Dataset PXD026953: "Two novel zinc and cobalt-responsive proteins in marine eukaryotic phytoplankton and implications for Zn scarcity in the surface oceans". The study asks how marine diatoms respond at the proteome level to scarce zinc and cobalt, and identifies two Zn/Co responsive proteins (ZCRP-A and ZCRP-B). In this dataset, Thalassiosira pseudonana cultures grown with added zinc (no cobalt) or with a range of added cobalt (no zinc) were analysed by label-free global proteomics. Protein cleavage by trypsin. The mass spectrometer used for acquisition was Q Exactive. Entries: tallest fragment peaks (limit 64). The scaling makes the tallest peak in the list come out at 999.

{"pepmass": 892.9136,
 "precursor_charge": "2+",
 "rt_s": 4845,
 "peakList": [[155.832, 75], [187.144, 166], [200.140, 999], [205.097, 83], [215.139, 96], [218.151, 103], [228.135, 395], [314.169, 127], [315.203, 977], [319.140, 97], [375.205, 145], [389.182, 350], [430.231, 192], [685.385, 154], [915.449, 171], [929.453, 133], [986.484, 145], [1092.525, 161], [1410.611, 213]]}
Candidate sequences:
  NLFGNM[+15.9949]YDEGVVDPAK | confident
Modifications: oxidation on M6; Calculated monoisotopic mass: 1783.8087 Da; Precursor error: +2.2 ppm; Protein match: Chaperonin GroEL, chloroplastic (groEL, A0T0X0); Residues: 485-500; Measured neutral mass: 1783.813 Da; Order not shown by the fragments: N1-L2, G4-M6, D8-E9, G10-V12, A15-K16
Identified fragments:
a2+ 200.140
y3+ 315.203
b2+ 228.135
y13+ 1410.611
y4+ 430.231
y10+ 1092.525
y7+ 685.385
b3+ 375.205
y9+ 929.453
internal VVD 314.169
y2+ 218.151
internal FGN 319.140
internal FG 205.097